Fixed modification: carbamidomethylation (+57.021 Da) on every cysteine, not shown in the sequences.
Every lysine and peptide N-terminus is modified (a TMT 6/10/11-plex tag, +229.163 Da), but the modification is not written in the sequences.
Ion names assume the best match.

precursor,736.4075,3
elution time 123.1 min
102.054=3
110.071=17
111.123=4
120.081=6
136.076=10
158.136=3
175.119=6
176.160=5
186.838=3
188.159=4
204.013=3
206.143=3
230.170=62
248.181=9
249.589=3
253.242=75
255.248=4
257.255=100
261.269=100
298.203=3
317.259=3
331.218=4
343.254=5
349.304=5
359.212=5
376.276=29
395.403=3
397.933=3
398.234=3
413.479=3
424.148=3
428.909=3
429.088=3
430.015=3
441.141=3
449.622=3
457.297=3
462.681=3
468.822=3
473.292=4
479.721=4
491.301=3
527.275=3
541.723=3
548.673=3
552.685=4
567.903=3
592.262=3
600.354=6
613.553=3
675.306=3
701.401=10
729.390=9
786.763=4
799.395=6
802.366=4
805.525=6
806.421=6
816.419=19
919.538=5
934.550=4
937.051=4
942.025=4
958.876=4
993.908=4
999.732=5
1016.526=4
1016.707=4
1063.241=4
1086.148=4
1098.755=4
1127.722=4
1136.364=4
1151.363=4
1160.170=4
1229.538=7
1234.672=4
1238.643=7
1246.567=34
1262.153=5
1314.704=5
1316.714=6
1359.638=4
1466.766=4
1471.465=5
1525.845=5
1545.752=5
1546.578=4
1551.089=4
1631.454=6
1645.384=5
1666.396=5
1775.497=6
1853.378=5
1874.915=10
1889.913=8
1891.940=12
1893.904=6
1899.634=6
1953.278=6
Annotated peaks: y1 +K = 376.276 | y2 +D = 491.301 | b1 +E = 359.212 | b4 +RWD = 816.419 | b7 +EWD = 1246.567 | y2-H2O = 473.292 | b4-NH3 = 799.395 | b7-NH3 = 1229.538 | a1 = 331.218 | immonium E = 102.054 | tag ion = 230.170
Rank 1: ERWDEWDLKDK (90%)
Mods: only the fixed ones; Calculated monoisotopic mass: 2206.1991 Da; Matched intensity: 20%; Cleavages seen: 5 of 10; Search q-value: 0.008; Order taken from the database: R2-D4, E5-D7, L8-K9

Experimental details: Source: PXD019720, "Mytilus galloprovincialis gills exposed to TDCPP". Sample source (organism): Mytilus galloprovincialis. Conditions of this sample: run type: fraction series; material: gills; mixed conditions: control, solvent control (acetone) and TDCPP 10 µg/L at 7 and 28 days; extract: high pH reversed-phase peptide fraction; fraction: fraction 5. Enzyme: trypsin. Mass spectrometer: LTQ Orbitrap Elite.